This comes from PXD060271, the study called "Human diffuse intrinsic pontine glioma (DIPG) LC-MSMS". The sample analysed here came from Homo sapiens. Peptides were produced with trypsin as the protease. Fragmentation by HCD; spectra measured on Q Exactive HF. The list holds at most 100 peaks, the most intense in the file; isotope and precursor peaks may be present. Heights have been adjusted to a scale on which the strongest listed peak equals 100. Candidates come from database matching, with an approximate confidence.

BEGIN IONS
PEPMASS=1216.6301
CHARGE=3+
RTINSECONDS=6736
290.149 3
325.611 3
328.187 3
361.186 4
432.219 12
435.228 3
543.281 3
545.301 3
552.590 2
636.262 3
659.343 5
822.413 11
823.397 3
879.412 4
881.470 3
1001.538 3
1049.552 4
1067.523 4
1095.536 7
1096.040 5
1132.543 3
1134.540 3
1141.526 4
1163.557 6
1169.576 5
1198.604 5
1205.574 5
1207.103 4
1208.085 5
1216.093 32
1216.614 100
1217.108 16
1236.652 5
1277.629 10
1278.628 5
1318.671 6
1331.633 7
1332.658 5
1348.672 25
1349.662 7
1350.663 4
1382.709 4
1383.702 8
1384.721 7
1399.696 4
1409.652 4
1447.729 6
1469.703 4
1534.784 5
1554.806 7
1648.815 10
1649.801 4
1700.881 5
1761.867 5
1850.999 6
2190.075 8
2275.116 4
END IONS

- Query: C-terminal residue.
  R = arginine.

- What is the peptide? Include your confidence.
  ALSTSDWTTELLVVEQLLNSVANNNIYNIAADR
Conf.: high, 99%
Alternative assignments: none

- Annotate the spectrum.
  290.15: y2; 361.19: y3; 432.22: y4; 545.30: y5; 659.34: y6; 822.41: y7; 1049.55: y9; 1163.56: y10; 1277.63: y11; 1348.67: y12; 1447.73: y13; 1534.78: y14; 1648.82: y15; 1761.87: y16; 1205.57: b11; 1318.67: b12; 1331.63: y12-NH3; 1399.70: b13-H2O; 328.19: int VVE; 1278.63: y11 13C

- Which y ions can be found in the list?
  y2, y3, y4, y5, y6, y7, y9, y10, y11, y12, y13, y14, y15 and y16.

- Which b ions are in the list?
  b11 and b12.

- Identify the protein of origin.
  Unhealthy ribosome biogenesis protein 2 homolog (URB2, Q14146), residues 347 to 379.

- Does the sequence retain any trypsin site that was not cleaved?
  No missed cleavages.